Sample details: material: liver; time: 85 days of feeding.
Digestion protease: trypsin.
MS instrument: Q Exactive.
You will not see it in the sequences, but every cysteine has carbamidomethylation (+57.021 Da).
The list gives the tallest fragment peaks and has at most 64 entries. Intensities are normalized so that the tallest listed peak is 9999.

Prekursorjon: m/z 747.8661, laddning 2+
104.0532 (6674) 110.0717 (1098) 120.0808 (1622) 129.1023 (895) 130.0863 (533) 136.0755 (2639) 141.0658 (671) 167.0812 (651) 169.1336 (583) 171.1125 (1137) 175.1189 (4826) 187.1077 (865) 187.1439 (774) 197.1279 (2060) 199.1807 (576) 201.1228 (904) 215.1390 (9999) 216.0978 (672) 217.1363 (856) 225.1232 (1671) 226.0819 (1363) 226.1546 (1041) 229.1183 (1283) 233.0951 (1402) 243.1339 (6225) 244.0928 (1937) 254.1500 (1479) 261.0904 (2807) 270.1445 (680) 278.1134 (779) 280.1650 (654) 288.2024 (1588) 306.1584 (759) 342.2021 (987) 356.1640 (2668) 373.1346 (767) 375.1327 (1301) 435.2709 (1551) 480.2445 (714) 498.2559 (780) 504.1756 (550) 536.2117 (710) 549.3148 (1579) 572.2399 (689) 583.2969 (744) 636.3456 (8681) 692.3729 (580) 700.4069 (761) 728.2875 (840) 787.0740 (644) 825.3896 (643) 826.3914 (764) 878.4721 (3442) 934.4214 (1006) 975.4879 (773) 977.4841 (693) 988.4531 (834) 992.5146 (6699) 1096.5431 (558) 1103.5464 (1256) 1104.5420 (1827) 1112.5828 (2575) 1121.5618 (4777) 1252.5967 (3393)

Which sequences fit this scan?
ELMENELSNFLR
How sure: 99%

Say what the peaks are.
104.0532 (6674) [immonium M] 110.0717 (1098) [none] 120.0808 (1622) [immonium F] 129.1023 (895) [none] 130.0863 (533) [none] 136.0755 (2639) [none] 141.0658 (671) [none] 167.0812 (651) [none] 169.1336 (583) [none] 171.1125 (1137) [none] 175.1189 (4826) [y1] 187.1077 (865) [none] 187.1439 (774) [none] 197.1279 (2060) [none] 199.1807 (576) [none] 201.1228 (904) [internal LS] 215.1390 (9999) [a2] 216.0978 (672) [internal EN-CO] 217.1363 (856) [none] 225.1232 (1671) [b2-H2O] 226.0819 (1363) [internal EN-H2O] 226.1546 (1041) [none] 229.1183 (1283) [none] 233.0951 (1402) [internal ME-CO] 243.1339 (6225) [b2] 244.0928 (1937) [internal EN] 254.1500 (1479) [none] 261.0904 (2807) [internal ME] 270.1445 (680) [none] 278.1134 (779) [none] 280.1650 (654) [none] 288.2024 (1588) [y2] 306.1584 (759) [none] 342.2021 (987) [none] 356.1640 (2668) [b3-H2O] 373.1346 (767) [internal ENE] 375.1327 (1301) [internal MEN] 435.2709 (1551) [y3] 480.2445 (714) [none] 498.2559 (780) [none] 504.1756 (550) [internal MENE] 536.2117 (710) [none] 549.3148 (1579) [y4] 572.2399 (689) [none] 583.2969 (744) [none] 636.3456 (8681) [y5] 692.3729 (580) [none] 700.4069 (761) [none] 728.2875 (840) [b6-H2O] 787.0740 (644) [none] 825.3896 (643) [none] 826.3914 (764) [none] 878.4721 (3442) [y7] 934.4214 (1006) [none] 975.4879 (773) [y8-NH3] 977.4841 (693) [none] 988.4531 (834) [none] 992.5146 (6699) [y8] 1096.5431 (558) [none] 1103.5464 (1256) [y9-H2O] 1104.5420 (1827) [none] 1112.5828 (2575) [none] 1121.5618 (4777) [y9] 1252.5967 (3393) [y10]

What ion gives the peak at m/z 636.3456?
mz=636.3456; ion=y5; description=the last 5 residues (SNFLR), charge 1+

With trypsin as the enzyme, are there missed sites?
None were missed.

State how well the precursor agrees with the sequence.
That is an error of -0.5 ppm, since the calculated m/z is 747.8665.